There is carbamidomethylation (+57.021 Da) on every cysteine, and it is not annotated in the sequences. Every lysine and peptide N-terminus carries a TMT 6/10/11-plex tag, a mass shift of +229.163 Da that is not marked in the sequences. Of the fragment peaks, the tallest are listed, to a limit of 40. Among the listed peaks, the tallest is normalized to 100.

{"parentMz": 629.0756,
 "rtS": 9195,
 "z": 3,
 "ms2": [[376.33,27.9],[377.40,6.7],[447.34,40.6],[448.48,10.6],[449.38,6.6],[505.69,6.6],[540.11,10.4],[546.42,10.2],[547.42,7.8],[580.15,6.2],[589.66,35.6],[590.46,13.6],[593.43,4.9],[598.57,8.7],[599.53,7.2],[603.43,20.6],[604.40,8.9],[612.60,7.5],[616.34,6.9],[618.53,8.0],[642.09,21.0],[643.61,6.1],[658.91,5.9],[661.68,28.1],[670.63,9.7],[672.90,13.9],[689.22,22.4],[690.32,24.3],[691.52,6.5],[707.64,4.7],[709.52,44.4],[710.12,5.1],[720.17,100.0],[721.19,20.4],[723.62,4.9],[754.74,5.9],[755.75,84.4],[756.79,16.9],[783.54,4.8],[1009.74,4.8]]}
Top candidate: VVIELLLSVSGVAK 99%
Mods: only the fixed ones
Chemical formula: C82[13C]8H159N17[15N]2O23
Calculated mass: 1884.2065 Da
Explained intensity: 68%
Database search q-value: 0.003
Taxon: Homo sapiens
Measured neutral mass: 1884.205 Da
Stretches of unproven order: V1-I3, E4-L5, S8-V9
Annotation:
- 720.17: b12^2
- 755.75: b13^2
- 447.34: y2
- 589.66: b9-H2O^2
- 661.68: b11-H2O^2
- 376.33: y1
- 690.32: y5
- 642.09: b10^2
- 603.43: y4
- 672.90: y11^2
- 448.48: y2 iso1
- 540.11: b8-H2O^2
- 546.42: y3
- 670.63: b11^2
- 604.40: y4 iso1
- 598.57: b9^2
- 377.40: y1 iso1
- 1009.74: b7
- 783.54: b5

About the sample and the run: The biological source of the sample is Homo sapiens. Digestion enzyme: trypsin. Data were collected with CID fragmentation on Orbitrap Fusion. Low-resolution MS/MS; allow 0.5 m/z on fragment masses.